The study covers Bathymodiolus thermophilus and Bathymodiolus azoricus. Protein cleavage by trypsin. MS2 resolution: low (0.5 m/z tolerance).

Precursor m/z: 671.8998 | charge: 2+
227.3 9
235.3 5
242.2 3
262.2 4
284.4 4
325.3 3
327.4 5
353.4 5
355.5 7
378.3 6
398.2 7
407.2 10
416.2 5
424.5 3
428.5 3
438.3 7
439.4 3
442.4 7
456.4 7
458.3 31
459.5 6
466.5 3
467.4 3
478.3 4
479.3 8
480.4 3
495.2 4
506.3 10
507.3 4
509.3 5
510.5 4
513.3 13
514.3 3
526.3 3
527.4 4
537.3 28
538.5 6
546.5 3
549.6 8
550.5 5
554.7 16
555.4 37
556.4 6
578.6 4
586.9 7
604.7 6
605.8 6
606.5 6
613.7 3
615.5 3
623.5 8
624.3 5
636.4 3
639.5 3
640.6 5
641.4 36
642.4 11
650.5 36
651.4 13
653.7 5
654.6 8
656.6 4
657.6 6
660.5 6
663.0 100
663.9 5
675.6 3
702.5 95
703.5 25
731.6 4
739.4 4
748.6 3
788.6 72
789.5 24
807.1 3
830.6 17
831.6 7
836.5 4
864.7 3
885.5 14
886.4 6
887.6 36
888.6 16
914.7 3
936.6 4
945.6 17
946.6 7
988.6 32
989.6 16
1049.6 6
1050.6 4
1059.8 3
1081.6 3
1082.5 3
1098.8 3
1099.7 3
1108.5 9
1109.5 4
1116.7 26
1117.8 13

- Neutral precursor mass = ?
  The expression (m/z − 1.00728) × 2 evaluates to 1341.785 Da.

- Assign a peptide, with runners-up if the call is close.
  LLGATVIPVTSGSK (prob. 0.99)

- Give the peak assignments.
  227.3 → b2
327.4 → a4
378.3 → y4
438.3 → b5-H2O
456.4 → b5
479.3 → y5
480.4 → y5 isotope
537.3 → b6-H2O
538.5 → b6-H2O isotope
555.4 → b6
556.4 → b6 isotope
650.5 → b7-H2O
651.4 → b7-H2O isotope
663.0 → parent-H2O²⁺
788.6 → y8
789.5 → y8 isotope
864.7 → b9
887.6 → y9
888.6 → y9 isotope
988.6 → y10
989.6 → y10 isotope
1098.8 → y12-H2O
1099.7 → y12-NH3
1116.7 → y12
1117.8 → y12 isotope

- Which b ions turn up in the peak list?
  b2, b5, b6 and b9.

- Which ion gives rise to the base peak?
  At m/z 663.0 the ion is parent-H2O²⁺, which denotes the whole peptide after loss of water.

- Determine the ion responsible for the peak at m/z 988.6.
  The peak at m/z 988.6 belongs to y10, i.e. the last 10 residues (TVIPVTSGSK), charge 1+.